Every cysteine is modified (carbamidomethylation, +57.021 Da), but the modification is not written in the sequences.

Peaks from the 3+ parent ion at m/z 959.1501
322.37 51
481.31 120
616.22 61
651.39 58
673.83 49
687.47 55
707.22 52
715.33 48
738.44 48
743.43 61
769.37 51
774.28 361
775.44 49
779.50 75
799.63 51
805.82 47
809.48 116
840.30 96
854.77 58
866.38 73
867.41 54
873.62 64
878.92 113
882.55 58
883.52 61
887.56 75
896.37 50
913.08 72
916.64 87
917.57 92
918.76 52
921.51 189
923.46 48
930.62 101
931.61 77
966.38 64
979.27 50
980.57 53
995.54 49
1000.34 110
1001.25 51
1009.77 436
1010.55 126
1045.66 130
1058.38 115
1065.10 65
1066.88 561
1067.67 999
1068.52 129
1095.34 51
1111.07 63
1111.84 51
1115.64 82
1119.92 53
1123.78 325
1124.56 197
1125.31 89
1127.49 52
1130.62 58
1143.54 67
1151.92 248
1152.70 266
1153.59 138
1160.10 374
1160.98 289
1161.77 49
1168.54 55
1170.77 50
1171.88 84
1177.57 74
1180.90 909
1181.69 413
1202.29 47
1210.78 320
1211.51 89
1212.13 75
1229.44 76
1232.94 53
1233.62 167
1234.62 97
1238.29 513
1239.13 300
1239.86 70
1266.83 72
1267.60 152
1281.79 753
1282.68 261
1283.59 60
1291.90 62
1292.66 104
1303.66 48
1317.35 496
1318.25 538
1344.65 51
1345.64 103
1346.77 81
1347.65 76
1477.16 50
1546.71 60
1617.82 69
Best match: LEASDGGLDSAELAAELGMEHQAVVGAVK[Label:13C(6)15N(2)]
Reliability: 99%
PTMs: a heavy SILAC label on K29 | Share of listed intensity explained: 43% | Bond coverage: 18 of 28 | Source protein: Phenylalanine--tRNA ligase alpha subunit (FARSA, Q9Y285) | Measured neutral mass: 2874.428 Da
Labelled peaks: y5+ = 481.31, y7+ = 651.39, y14++ = 738.44, b8+ = 743.43, y15++ = 774.28, y8+ = 779.50, y16++ = 809.48, b9-H2O+ = 840.30, y9+ = 916.64, y18-H2O++ or y28+++ = 921.51, y18++ = 930.62, b20++ = 980.57, y20++ = 1009.77, y10+ = 1045.66, y21++ = 1066.88, y22++ = 1123.78, b12-H2O+ = 1127.49, y23++ = 1151.92, y24-H2O++ = 1171.88, y24++ = 1180.90, y12+ = 1233.62, y12+ iso1 = 1234.62, y25++ = 1238.29, y26++ = 1281.79, y27++ = 1317.35, y15+ = 1546.71, y16+ = 1617.82

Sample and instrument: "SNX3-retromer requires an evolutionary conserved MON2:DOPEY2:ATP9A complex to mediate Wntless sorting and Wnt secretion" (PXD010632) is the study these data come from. The material is from Homo sapiens. Recorded for this sample: strain: RPE-1; material: cell lysate; extract: GFP nanotrap immunoprecipitation; silac channels: GFP (light), GFP-SNX3 (medium), GFP-SNX12 (heavy). Protein digestion was performed with trypsin. Mass spectrometer LTQ Orbitrap Velos, fragmentation CID. Low-resolution MS/MS; allow 0.5 m/z on fragment masses.